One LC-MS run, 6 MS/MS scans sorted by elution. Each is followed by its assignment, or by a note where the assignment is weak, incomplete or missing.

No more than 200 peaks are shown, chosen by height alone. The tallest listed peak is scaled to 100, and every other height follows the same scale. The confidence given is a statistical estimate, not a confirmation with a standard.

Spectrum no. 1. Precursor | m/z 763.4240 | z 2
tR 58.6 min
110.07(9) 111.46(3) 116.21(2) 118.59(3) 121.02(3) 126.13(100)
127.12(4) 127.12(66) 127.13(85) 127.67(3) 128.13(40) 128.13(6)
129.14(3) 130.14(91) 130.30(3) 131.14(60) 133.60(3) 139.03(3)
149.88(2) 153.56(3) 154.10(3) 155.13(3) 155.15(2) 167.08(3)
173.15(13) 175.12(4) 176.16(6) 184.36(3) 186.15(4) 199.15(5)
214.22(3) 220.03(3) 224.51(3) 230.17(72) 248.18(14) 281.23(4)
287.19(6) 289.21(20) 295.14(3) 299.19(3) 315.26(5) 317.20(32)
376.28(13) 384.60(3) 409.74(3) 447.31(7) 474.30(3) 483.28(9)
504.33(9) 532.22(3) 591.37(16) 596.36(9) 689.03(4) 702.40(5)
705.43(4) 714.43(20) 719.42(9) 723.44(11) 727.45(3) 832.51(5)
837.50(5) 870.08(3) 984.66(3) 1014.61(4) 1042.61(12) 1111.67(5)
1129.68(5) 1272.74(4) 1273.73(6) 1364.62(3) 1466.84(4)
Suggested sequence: (tmt)-SPS(ph)LLQSGAK(tmt)
Estimated confidence: 0.85
Could also be: (tmt)-S(ph)PSLLQSGAK(tmt) - 0.10
Molecular formula: C58[13C]8H115N14[15N]2O22P; Calculated monoisotopic mass: 1524.8319 Da; Explained intensity: 78%; Protein match: Myb-binding protein 1A (MYBBP1A, Q9BQG0); Residues whose order the peaks leave open: P2-L4
Fragment matches (first sequence):
m/z 126.13: reporter ion
m/z 127.12: reporter ion
m/z 127.12: reporter ion
m/z 127.13: reporter ion
m/z 128.13: reporter ion
m/z 128.13: reporter ion
m/z 129.14: reporter ion
m/z 130.14: reporter ion
m/z 131.14: reporter ion
m/z 230.17: tag ion
m/z 289.21: a1
m/z 317.20: b1
m/z 376.28: y1
m/z 447.31: y2
m/z 483.28: b3-H3PO4
m/z 504.33: y3
m/z 591.37: y4
m/z 596.36: b4-H3PO4
m/z 702.40: y5-NH3
m/z 714.43: p-H3PO4++
m/z 719.42: y5
m/z 832.51: y6
m/z 837.50: b6-H3PO4
m/z 1014.61: y8-H3PO4
m/z 1111.67: y9-H3PO4

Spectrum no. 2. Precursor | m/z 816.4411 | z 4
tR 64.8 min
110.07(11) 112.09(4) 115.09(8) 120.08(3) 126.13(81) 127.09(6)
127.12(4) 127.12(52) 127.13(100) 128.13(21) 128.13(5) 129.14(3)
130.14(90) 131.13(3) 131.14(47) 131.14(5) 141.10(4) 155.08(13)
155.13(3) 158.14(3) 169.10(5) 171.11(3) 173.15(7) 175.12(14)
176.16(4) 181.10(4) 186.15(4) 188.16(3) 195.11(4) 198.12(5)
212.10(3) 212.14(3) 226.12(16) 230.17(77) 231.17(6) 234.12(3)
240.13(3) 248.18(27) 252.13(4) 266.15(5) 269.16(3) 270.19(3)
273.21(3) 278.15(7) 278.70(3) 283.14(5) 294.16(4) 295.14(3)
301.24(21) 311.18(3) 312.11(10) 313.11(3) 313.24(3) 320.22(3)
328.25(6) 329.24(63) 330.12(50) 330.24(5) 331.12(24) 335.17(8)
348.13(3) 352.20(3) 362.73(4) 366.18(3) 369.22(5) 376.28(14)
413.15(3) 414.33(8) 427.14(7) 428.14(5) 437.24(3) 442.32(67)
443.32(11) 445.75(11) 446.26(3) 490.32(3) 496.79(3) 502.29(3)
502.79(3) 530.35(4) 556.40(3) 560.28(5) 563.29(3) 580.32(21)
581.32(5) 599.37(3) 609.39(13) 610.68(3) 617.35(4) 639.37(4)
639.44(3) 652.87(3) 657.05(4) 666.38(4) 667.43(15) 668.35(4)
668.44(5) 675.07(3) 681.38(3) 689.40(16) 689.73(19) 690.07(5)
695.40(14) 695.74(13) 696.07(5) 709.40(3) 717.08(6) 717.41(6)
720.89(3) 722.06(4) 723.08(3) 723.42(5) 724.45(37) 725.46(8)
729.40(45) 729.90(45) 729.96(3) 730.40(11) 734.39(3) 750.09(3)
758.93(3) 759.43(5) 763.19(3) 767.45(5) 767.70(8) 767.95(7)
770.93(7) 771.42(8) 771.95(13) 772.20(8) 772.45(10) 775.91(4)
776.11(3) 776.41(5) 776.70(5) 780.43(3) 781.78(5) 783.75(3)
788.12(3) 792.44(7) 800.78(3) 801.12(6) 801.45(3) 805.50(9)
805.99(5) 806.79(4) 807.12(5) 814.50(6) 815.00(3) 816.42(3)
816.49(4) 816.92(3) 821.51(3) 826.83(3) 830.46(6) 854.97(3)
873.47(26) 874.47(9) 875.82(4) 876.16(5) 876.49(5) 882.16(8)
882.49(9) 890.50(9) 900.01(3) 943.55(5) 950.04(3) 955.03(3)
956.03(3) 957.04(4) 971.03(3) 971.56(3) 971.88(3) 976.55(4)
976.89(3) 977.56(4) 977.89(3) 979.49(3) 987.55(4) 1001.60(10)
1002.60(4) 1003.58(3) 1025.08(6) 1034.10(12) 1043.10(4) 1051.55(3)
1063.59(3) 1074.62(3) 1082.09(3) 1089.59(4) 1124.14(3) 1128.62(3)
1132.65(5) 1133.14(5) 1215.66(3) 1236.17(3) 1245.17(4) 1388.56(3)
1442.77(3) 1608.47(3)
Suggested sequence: (tmt)-VLPQGPPT(ph)PAK(tmt)T(ph)PGASAALPGRPGGPPR
Estimated confidence: 0.90
Molecular formula: C134[13C]8H236N38[15N]2O43P2; Calculated monoisotopic mass: 3261.7194 Da; Explained intensity: 57%; Protein match: Codanin-1 (CDAN1, Q8IWY9); Residues whose order the peaks leave open: P3-Q4, P7-T8, P9-T12, P13-A17, P20-R22, P23-G25
Fragment matches:
m/z 112.09: immonium R-NH3
m/z 126.13: reporter ion
m/z 127.12: reporter ion
m/z 127.12: reporter ion
m/z 127.13: reporter ion
m/z 128.13: reporter ion
m/z 128.13: reporter ion
m/z 129.14: reporter ion
m/z 130.14: reporter ion
m/z 131.13: reporter ion
m/z 131.14: reporter ion
m/z 131.14: reporter ion
m/z 175.12: y1
m/z 212.10: internal PGG
m/z 226.12: internal PGA
m/z 230.17: tag ion
m/z 231.17: tag ion M+1
m/z 252.13: internal GPP
m/z 283.14: internal PQG
m/z 301.24: a1
m/z 311.18: internal PGR
m/z 329.24: b1
m/z 330.24: b1 M+1
m/z 352.20: y3-NH3
m/z 369.22: y3
m/z 414.33: a2
m/z 437.24: y9-NH3++
m/z 442.32: b2
m/z 443.32: b2 M+1
m/z 445.75: y9++
m/z 446.26: y9++ M+1
m/z 502.29: y10++
m/z 502.79: y10++ M+1
m/z 563.29: y6-NH3
m/z 580.32: y6
m/z 581.32: y6 M+1
m/z 639.44: a4
m/z 667.43: b4
m/z 668.44: b4 M+1
m/z 720.89: y16-NH3++
m/z 722.06: y20+++
m/z 724.45: b5
m/z 725.46: b5 M+1
m/z 729.40: y16++
m/z 729.90: y16++ M+1
m/z 730.40: y16++ M+2
m/z 770.93: y17-H3PO4++
m/z 771.42: y17-H3PO4++ M+1
m/z 821.51: b6
m/z 873.47: y9-NH3
m/z 874.47: y9-NH3 M+1
m/z 890.50: y9
m/z 1001.60: b8-H3PO4
m/z 1002.60: b8-H3PO4 M+1
m/z 1003.58: y10
m/z 1074.62: y11
m/z 1128.62: y12-NH3
m/z 1215.66: y13-NH3

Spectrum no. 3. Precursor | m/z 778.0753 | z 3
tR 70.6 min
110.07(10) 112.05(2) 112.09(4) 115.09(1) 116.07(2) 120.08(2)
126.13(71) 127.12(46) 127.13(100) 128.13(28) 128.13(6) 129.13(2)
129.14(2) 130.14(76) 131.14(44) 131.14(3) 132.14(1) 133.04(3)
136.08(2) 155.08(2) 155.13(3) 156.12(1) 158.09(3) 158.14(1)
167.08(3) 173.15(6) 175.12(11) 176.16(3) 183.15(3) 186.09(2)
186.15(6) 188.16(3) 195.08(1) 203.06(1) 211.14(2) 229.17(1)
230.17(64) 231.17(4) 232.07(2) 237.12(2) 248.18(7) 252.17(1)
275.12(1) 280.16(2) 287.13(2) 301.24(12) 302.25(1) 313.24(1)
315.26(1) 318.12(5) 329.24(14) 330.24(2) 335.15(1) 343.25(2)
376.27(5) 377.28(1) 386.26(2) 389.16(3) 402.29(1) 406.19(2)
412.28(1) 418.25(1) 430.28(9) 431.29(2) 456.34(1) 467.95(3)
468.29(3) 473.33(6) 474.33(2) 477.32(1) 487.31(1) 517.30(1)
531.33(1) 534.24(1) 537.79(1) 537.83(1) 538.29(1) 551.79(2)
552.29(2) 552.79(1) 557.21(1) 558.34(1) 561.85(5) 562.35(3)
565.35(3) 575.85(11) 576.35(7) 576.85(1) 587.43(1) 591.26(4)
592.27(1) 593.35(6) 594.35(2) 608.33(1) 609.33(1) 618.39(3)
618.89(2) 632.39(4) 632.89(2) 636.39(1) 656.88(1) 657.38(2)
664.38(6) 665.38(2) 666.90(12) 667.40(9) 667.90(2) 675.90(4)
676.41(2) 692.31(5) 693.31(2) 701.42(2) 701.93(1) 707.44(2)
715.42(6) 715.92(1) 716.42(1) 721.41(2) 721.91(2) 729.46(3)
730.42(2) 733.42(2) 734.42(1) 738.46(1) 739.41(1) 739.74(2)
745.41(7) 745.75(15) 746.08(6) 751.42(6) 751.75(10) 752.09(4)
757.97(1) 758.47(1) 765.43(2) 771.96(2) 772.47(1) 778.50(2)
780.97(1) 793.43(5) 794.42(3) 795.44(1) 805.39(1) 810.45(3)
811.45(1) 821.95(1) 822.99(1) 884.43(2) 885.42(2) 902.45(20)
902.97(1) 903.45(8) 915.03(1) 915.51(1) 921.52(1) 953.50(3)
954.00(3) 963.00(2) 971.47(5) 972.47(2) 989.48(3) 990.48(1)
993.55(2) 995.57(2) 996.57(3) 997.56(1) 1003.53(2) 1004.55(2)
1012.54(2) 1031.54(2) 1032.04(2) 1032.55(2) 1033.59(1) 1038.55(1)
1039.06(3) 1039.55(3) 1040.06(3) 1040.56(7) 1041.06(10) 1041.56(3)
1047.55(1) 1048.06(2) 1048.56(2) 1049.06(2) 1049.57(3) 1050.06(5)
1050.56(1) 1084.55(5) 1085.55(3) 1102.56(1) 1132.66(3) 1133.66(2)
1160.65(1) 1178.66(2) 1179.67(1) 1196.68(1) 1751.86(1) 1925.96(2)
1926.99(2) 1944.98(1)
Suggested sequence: (tmt)-VTYAEK(tmt)LS(ph)PLTGQAC(cam)R
Estimated confidence: 0.99
Molecular formula: C93[13C]8H169N24[15N]2O32PS; Calculated monoisotopic mass: 2331.2064 Da; Explained intensity: 72%; Protein match: A-kinase anchor protein 11 (AKAP11, Q9UKA4); Residues whose order the peaks leave open: none
Fragment matches:
m/z 112.09: immonium R-NH3
m/z 126.13: reporter ion
m/z 127.12: reporter ion
m/z 127.13: reporter ion
m/z 128.13: reporter ion
m/z 128.13: reporter ion
m/z 129.13: reporter ion
m/z 129.14: reporter ion
m/z 130.14: reporter ion
m/z 131.14: reporter ion
m/z 131.14: reporter ion
m/z 132.14: reporter ion M+1
m/z 133.04: immonium C(cam)
m/z 136.08: immonium Y
m/z 158.09: y1-NH3
m/z 175.12: y1
m/z 230.17: tag ion
m/z 231.17: tag ion M+1
m/z 287.13: internal TGQ
m/z 301.24: a1
m/z 302.25: a1 M+1
m/z 318.12: y2-NH3
m/z 329.24: b1
m/z 330.24: b1 M+1
m/z 335.15: y2
m/z 389.16: y3-NH3
m/z 402.29: a2
m/z 406.19: y3
m/z 412.28: b2-H2O
m/z 430.28: b2
m/z 431.29: b2 M+1
m/z 534.24: y4
m/z 558.34: internal AEK(tmt)
m/z 565.35: a3
m/z 575.85: b6++
m/z 576.35: b6++ M+1
m/z 576.85: b6++ M+2
m/z 591.26: y5
m/z 592.27: y5 M+1
m/z 593.35: b3
m/z 594.35: b3 M+1
m/z 632.39: b7++
m/z 632.89: b7++ M+1
m/z 636.39: a4
m/z 664.38: b4
m/z 665.38: b4 M+1
m/z 666.90: b8-H3PO4++
m/z 667.40: b8-H3PO4++ M+1
m/z 667.90: b8-H3PO4++ M+2
m/z 692.31: y6
m/z 693.31: y6 M+1
m/z 715.42: b9-H3PO4++
m/z 715.92: b9-H3PO4++ M+1
m/z 716.42: b9-H3PO4++ M+2
m/z 721.41: y11-H3PO4++
m/z 721.91: y11-H3PO4++ M+1
m/z 745.41: p-H3PO4+++
m/z 745.75: p-H3PO4+++ M+1
m/z 746.08: p-H3PO4+++ M+2
m/z 765.43: a5
m/z 771.96: b10-H3PO4++
m/z 772.47: b10-H3PO4++ M+1
m/z 793.43: b5
m/z 794.42: b5 M+1
m/z 805.39: y7
m/z 884.43: y8-H2O
m/z 885.42: y8-NH3
m/z 902.45: y8
m/z 902.97: y14-H3PO4++
m/z 903.45: y8 M+1
m/z 915.03: b13-H3PO4++
m/z 953.50: y15-H3PO4++
m/z 954.00: y15-H3PO4++ M+1
m/z 971.47: y9-H3PO4
m/z 972.47: y9-H3PO4 M+1
m/z 1084.55: y10-H3PO4
m/z 1085.55: y10-H3PO4 M+1
m/z 1132.66: b6-H2O
m/z 1133.66: b6-H2O M+1

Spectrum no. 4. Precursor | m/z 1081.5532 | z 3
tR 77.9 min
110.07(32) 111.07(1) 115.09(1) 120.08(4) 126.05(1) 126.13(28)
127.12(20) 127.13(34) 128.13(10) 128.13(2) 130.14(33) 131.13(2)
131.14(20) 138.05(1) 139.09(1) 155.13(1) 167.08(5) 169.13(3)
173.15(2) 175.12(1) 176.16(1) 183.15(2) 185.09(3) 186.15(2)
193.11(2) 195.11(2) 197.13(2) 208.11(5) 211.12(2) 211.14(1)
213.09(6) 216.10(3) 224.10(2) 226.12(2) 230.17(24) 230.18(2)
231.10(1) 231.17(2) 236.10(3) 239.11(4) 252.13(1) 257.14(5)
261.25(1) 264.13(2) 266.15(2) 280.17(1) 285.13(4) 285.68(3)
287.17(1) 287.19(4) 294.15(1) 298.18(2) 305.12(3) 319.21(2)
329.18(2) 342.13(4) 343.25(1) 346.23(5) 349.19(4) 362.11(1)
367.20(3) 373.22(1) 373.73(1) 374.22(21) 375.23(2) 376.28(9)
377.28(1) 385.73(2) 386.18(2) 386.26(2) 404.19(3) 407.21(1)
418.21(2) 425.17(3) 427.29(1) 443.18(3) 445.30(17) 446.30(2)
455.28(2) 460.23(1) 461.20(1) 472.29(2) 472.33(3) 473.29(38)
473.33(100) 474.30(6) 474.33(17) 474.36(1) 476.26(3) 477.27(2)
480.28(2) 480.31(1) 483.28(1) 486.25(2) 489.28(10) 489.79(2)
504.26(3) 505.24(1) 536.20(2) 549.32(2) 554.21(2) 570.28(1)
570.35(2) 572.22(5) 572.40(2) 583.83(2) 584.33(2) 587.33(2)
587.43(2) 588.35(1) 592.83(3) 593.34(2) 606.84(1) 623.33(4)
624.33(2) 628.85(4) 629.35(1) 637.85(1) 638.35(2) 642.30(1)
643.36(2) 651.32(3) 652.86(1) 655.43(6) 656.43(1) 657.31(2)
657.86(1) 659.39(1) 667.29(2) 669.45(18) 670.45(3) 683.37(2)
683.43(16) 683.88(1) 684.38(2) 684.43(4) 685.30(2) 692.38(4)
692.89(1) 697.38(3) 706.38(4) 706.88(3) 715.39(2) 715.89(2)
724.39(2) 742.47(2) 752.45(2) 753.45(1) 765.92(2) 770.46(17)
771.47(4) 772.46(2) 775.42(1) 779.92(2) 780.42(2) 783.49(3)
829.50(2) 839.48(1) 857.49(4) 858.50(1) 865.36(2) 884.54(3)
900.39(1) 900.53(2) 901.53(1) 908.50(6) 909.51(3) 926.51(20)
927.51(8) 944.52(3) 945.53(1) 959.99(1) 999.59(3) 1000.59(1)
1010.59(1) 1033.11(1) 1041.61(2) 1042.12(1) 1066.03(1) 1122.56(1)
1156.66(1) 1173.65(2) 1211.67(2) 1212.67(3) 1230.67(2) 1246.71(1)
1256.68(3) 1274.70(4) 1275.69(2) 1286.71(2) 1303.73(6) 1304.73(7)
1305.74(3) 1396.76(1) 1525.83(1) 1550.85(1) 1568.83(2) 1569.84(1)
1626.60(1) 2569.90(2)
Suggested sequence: (tmt)-GSVPLSSSPPAT(ph)HFPDETEITNPVPK(tmt)
Estimated confidence: 0.65
Could also be: (tmt)-GSVPLSSS(ph)PPATHFPDETEITNPVPK(tmt) - 0.30
Protein match: DNA topoisomerase 2-alpha (TOP2A, P11388)
Fragment matches (first sequence):
m/z 110.07: immonium H
m/z 111.07: immonium H M+1
m/z 120.08: immonium F
m/z 126.13: reporter ion
m/z 127.12: reporter ion
m/z 127.13: reporter ion
m/z 128.13: reporter ion
m/z 128.13: reporter ion
m/z 130.14: reporter ion
m/z 131.13: reporter ion
m/z 131.14: reporter ion
m/z 167.08: internal SP-H2O
m/z 169.13: internal VP-CO
m/z 183.15: internal PL-CO
m/z 185.09: internal SP
m/z 195.11: internal PP
m/z 197.13: internal VP
m/z 211.14: internal PL
m/z 213.09: internal PD
m/z 216.10: internal TN
m/z 230.17: tag ion
m/z 231.10: internal ET
m/z 231.17: tag ion M+1
m/z 257.14: internal HF-CO
m/z 266.15: internal PPA
m/z 280.17: internal PLS-H2O
m/z 285.13: internal HF
m/z 287.19: b1
m/z 298.18: internal PLS
m/z 329.18: internal ITN
m/z 342.13: internal PDE
m/z 346.23: a2
m/z 374.22: b2
m/z 375.23: b2 M+1
m/z 376.28: y1
m/z 377.28: y1 M+1
m/z 443.18: internal PDET
m/z 445.30: a3
m/z 446.30: a3 M+1
m/z 455.28: b3-H2O
m/z 473.29: b3
m/z 473.33: y2
m/z 474.30: b3 M+1
m/z 474.33: y2 M+1
m/z 570.35: b4
m/z 572.22: internal PDETE
m/z 572.40: y3
m/z 655.43: a5
m/z 656.43: a5 M+1
m/z 669.45: y4
m/z 670.45: y4 M+1
m/z 683.43: b5
m/z 684.43: b5 M+1
m/z 685.30: internal PDETEI
m/z 715.39: b13-H3PO4++
m/z 715.89: b13-H3PO4++ M+1
m/z 742.47: a6
m/z 752.45: b6-H2O
m/z 753.45: b6-H2O M+1
m/z 770.46: b6
m/z 771.47: b6 M+1
m/z 772.46: b6 M+2
m/z 783.49: y5
m/z 829.50: a7
m/z 839.48: b7-H2O
m/z 857.49: b7
m/z 858.50: b7 M+1
m/z 884.54: y6
m/z 926.51: b8-H2O
m/z 927.51: b8-H2O M+1
m/z 944.52: b8
m/z 945.53: b8 M+1
m/z 1568.83: y12
m/z 1569.84: y12 M+1

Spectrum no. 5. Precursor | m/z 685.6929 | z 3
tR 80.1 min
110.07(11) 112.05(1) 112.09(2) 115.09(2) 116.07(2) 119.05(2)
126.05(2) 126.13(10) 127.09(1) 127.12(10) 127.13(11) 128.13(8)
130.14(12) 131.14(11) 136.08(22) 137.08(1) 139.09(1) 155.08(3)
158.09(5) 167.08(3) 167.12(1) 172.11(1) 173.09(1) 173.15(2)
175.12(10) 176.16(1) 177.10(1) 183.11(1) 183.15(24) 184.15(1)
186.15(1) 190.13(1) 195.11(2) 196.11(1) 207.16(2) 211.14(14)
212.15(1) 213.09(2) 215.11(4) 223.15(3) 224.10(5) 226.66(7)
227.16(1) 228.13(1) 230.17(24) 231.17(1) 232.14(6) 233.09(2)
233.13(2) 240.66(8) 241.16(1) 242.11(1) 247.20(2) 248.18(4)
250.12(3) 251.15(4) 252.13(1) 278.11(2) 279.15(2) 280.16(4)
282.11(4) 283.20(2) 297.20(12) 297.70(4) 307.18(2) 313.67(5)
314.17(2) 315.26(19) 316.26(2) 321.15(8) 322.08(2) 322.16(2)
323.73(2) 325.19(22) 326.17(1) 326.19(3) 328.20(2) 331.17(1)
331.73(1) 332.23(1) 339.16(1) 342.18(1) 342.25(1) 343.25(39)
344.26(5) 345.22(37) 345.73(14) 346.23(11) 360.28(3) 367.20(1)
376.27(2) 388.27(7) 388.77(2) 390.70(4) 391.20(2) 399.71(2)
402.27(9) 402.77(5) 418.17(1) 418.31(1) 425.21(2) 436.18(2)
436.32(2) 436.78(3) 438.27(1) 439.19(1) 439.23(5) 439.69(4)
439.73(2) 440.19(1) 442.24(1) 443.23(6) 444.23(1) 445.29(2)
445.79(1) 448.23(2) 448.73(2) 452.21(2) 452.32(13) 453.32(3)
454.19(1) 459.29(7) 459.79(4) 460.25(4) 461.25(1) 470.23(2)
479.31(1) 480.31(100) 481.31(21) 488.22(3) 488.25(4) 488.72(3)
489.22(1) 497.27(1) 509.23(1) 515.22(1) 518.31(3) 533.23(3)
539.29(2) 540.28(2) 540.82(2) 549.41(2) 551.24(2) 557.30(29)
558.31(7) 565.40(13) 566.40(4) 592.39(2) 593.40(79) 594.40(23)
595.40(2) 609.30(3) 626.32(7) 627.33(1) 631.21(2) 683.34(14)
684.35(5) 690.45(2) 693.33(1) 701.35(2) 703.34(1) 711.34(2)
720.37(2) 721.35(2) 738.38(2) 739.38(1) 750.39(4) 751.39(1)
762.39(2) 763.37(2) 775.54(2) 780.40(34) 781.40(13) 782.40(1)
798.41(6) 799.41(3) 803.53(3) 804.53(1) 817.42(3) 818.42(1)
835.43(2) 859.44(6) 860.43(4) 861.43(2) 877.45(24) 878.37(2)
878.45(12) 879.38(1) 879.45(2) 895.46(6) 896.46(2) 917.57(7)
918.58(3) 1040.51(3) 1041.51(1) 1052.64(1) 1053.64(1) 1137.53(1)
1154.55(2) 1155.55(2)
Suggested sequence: (tmt)-IHLPLNYPPGS(ph)PDLGR
Estimated confidence: 0.99
Molecular formula: C88[13C]4H145N23[15N]O27P; Calculated monoisotopic mass: 2054.0553 Da; Explained intensity: 82%; Protein match: Protocadherin-1 (PCDH1, Q08174); Residues whose order the peaks leave open: P9-S11
Fragment matches:
m/z 110.07: immonium H
m/z 112.09: immonium R-NH3
m/z 126.13: reporter ion
m/z 127.09: internal PG-CO
m/z 127.12: reporter ion
m/z 127.13: reporter ion
m/z 128.13: reporter ion
m/z 130.14: reporter ion
m/z 131.14: reporter ion
m/z 136.08: immonium Y
m/z 137.08: immonium Y M+1
m/z 155.08: internal PG
m/z 158.09: y1-NH3
m/z 167.12: internal PP-CO
m/z 175.12: y1
m/z 183.15: internal LP-CO
m/z 184.15: internal LP-CO M+1
m/z 195.11: internal PP
m/z 211.14: internal LP
m/z 212.15: internal LP M+1
m/z 213.09: internal PD
m/z 215.11: y2-NH3
m/z 223.15: internal HL-CO
m/z 228.13: internal LN
m/z 230.17: tag ion
m/z 231.17: tag ion M+1
m/z 232.14: y2
m/z 240.66: b2++
m/z 241.16: b2++ M+1
m/z 250.12: internal NY-CO
m/z 251.15: internal HL
m/z 252.13: internal PPG
m/z 278.11: internal NY
m/z 279.15: y5++
m/z 297.20: b3++
m/z 297.70: b3++ M+1
m/z 313.67: y6-H3PO4++
m/z 314.17: y6-H3PO4++ M+1
m/z 315.26: a1
m/z 316.26: a1 M+1
m/z 322.08: internal PGS(ph)
m/z 325.19: internal PLN
m/z 326.17: internal PDL
m/z 326.19: internal PLN M+1
m/z 328.20: y3-NH3
m/z 342.18: y7-H3PO4++
m/z 343.25: b1
m/z 344.26: b1 M+1
m/z 345.22: y3
m/z 346.23: y3 M+1
m/z 390.70: y8-H3PO4++
m/z 391.20: y8-H3PO4++ M+1
m/z 402.27: b5++
m/z 402.77: b5++ M+1
m/z 438.27: internal LPLN
m/z 439.23: y9-H3PO4++
m/z 439.69: y8++
m/z 439.73: y9-H3PO4++ M+1
m/z 440.19: y8++ M+1
m/z 442.24: y4-H2O
m/z 443.23: y4-NH3
m/z 444.23: y4-NH3 M+1
m/z 452.32: a2
m/z 453.32: a2 M+1
m/z 459.29: b6++
m/z 459.79: b6++ M+1
m/z 460.25: y4
m/z 461.25: y4 M+1
m/z 480.31: b2
m/z 481.31: b2 M+1
m/z 488.22: y9++
m/z 488.25: internal PLNY
m/z 488.72: y9++ M+1
m/z 489.22: y9++ M+2
m/z 539.29: y5-H2O
m/z 540.28: y5-NH3
m/z 540.82: b7++
m/z 557.30: y5
m/z 558.31: y5 M+1
m/z 565.40: a3
m/z 566.40: a3 M+1
m/z 593.40: b3
m/z 594.40: b3 M+1
m/z 595.40: b3 M+2
m/z 626.32: y6-H3PO4
m/z 627.33: y6-H3PO4 M+1
m/z 631.21: internal PPGS(ph)PD
m/z 683.34: y7-H3PO4
m/z 684.35: y7-H3PO4 M+1
m/z 690.45: b4
m/z 775.54: a5
m/z 780.40: y8-H3PO4
m/z 781.40: y8-H3PO4 M+1
m/z 782.40: y8-H3PO4 M+2
m/z 798.41: b12++
m/z 803.53: b5
m/z 804.53: b5 M+1
m/z 877.45: y9-H3PO4
m/z 878.37: y8
m/z 878.45: y9-H3PO4 M+1
m/z 879.38: y8 M+1
m/z 879.45: y9-H3PO4 M+2
m/z 917.57: b6
m/z 918.58: b6 M+1
m/z 1040.51: y10-H3PO4
m/z 1041.51: y10-H3PO4 M+1
m/z 1154.55: y11-H3PO4
m/z 1155.55: y11-H3PO4 M+1

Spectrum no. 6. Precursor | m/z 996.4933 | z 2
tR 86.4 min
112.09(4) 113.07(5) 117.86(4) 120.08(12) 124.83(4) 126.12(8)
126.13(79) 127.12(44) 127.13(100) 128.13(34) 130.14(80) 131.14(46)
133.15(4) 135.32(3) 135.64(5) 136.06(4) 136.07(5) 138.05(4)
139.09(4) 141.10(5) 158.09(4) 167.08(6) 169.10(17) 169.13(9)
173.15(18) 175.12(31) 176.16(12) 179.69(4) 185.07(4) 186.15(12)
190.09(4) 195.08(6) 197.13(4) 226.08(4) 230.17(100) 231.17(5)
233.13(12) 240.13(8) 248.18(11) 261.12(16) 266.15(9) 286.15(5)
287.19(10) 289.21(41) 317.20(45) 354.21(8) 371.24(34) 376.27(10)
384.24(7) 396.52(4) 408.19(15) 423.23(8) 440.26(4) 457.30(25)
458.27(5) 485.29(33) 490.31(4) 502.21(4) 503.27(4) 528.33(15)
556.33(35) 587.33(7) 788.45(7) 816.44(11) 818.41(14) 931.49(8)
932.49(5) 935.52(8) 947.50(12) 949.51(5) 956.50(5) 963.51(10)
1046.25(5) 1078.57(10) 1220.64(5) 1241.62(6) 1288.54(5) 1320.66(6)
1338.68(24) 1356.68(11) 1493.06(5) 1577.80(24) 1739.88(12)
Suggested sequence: (tmt)-SPAAPYFLGSSFS(ph)PVR
Estimated confidence: 0.90
Could also be: (tmt)-SPAAPYFLGSS(ph)FSPVR - 0.10
Molecular formula: C87[13C]4H136N20[15N]O27P; Calculated monoisotopic mass: 1990.9757 Da; Explained intensity: 81%; Protein match: Wee1-like protein kinase (WEE1, P30291); Residues whose order the peaks leave open: P2-A3, P5-Y6, L8-S10, S11-S13, P14-V15
Fragment matches (first sequence):
m/z 112.09: immonium R-NH3
m/z 120.08: immonium F
m/z 126.12: reporter ion
m/z 126.13: reporter ion
m/z 127.12: reporter ion
m/z 127.13: reporter ion
m/z 128.13: reporter ion
m/z 130.14: reporter ion
m/z 131.14: reporter ion
m/z 136.07: immonium Y
m/z 141.10: internal PA-CO
m/z 158.09: y1-NH3
m/z 169.10: internal PA
m/z 169.13: internal PV-CO
m/z 175.12: y1
m/z 197.13: internal PV
m/z 230.17: tag ion
m/z 231.17: tag ion M+1
m/z 233.13: internal PY-CO
m/z 240.13: internal PAA
m/z 261.12: internal PY
m/z 289.21: a1
m/z 317.20: b1
m/z 354.21: y3-NH3
m/z 371.24: y3
m/z 408.19: internal PYF
m/z 440.26: y4-H3PO4
m/z 457.30: a3
m/z 485.29: b3
m/z 528.33: a4
m/z 556.33: b4
m/z 587.33: y5-H3PO4
m/z 788.45: a6
m/z 816.44: b6
m/z 818.41: y8-H3PO4
m/z 931.49: y9-H3PO4
m/z 932.49: y9-H3PO4 M+1
m/z 935.52: a7
m/z 947.50: p-H3PO4++
m/z 963.51: b7
m/z 1078.57: y10-H3PO4
m/z 1220.64: b10
m/z 1241.62: y11-H3PO4
m/z 1338.68: y12-H3PO4
m/z 1577.80: y15-H3PO4

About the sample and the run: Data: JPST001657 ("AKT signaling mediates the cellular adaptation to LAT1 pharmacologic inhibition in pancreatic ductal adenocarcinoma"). Organism(s): Homo sapiens. enzyme=trypsin. The mass spectrometer was Q Exactive.